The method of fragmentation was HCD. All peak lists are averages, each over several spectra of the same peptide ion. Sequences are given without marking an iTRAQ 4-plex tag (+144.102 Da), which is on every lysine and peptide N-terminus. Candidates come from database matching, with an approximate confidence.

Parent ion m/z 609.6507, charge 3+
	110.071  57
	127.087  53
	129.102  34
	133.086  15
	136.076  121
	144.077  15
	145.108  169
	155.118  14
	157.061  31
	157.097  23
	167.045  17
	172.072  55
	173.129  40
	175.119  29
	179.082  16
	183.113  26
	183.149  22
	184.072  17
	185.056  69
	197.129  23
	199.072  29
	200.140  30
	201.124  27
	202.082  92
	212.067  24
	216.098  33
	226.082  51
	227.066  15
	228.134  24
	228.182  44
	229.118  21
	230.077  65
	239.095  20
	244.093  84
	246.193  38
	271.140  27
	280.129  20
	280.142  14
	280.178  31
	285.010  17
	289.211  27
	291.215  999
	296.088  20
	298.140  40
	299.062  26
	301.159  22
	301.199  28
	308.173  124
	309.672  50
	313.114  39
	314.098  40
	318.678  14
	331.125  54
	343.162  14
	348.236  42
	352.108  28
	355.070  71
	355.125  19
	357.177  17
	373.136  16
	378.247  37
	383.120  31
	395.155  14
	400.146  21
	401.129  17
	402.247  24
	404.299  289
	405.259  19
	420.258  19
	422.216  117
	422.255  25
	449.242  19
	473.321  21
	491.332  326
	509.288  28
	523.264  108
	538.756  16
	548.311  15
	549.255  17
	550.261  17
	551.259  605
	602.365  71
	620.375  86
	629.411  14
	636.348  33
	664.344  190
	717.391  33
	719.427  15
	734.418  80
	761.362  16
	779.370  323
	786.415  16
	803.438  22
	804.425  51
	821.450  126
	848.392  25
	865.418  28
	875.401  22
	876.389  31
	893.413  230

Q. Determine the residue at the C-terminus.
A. K, lysine.

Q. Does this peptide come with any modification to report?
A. None.

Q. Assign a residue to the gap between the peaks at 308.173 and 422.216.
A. The difference is 114.043, which corresponds to asparagine (N), residue mass 114.043.

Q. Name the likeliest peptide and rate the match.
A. {"YNEIDNISNESIK": "near certain, 99%"}

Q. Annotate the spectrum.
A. Y immonium = 136.076, tag ion = 145.108, int(IS-CO) = 173.129, int(IS-H2O) = 183.113, int(SN-H2O) = 184.072, int(NI-CO) = 200.140, int(IS) = 201.124, int(SN) = 202.082, int(NE-CO) = 216.098, int(NE-H2O) = 226.082, int(NI) = 228.134, int(ID) = 229.118, int(DN) = 230.077, int(NE) = 244.093, a1 = 280.178, y1 = 291.215, b1 = 308.173, int(SNE-H2O) = 313.114, int(SNE) = 331.125, int(IDN) = 343.162, int(NEI) = 357.177, y2 = 404.299, b2 = 422.216, y3-H2O = 473.321, y3 = 491.332, a3 = 523.264, b3 = 551.259, y4-H2O = 602.365, y4 = 620.375, a4 = 636.348, b4 = 664.344, y5-NH3 = 717.391, y5 = 734.418, b5-H2O = 761.362, b5 = 779.370, y6-H2O = 803.438, y6-NH3 = 804.425, y6 = 821.450, a6 = 865.418, b6-H2O = 875.401, b6-NH3 = 876.389, b6 = 893.413

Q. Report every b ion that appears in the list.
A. b1, b2, b3, b4, b5 and b6.

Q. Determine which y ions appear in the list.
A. y1, y2, y3, y4, y5 and y6.

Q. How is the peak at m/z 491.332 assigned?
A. The ion observed at m/z 491.332 is y3. It represents the last 3 residues (SIK), charge 1+.